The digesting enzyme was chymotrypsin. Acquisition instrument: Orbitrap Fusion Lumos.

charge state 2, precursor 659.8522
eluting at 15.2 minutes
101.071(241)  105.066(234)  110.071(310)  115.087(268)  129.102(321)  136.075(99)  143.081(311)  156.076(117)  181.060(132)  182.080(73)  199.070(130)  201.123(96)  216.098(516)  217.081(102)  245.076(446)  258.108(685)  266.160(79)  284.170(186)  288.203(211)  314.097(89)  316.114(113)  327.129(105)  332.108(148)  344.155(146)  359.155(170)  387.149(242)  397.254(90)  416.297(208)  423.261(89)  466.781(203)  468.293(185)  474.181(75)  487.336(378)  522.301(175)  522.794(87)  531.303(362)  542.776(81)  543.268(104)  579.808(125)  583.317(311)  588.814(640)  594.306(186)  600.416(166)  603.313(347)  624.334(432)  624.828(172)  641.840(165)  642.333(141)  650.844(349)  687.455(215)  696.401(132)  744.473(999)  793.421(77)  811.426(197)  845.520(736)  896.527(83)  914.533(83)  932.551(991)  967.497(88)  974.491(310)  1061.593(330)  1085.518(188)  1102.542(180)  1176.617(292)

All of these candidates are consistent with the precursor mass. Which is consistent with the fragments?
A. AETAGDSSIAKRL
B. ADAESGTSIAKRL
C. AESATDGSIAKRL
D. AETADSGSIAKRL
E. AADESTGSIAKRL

E

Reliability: near certain, 99%
Fragment ions: a2+ 115.087, b2+ 143.081, int. ES-H2O 199.070, int. SI 201.123, int. ES 217.081, int. DE 245.076, b3+ 258.108, y2+ 288.203, int. DES-H2O 314.097, int. ADE 316.114, int. DES 332.108, a4+ 359.155, b4+ 387.149, y3+ 416.297, y8++ 423.261, y9++ 466.781, b5+ 474.181, y4+ 487.336, y10-H2O++ 522.301, y10-NH3++ 522.794, y10++ 531.303, y11-H2O++ 579.808, y11++ 588.814, b12++ 594.306, y5+ 600.416, y12++ 624.334, precursor-H2O++ 650.844, y6+ 687.455, y7+ 744.473, y8+ 845.520, y9-H2O+ 914.533, y9+ 932.551, y10+ 1061.593, y11+ 1176.617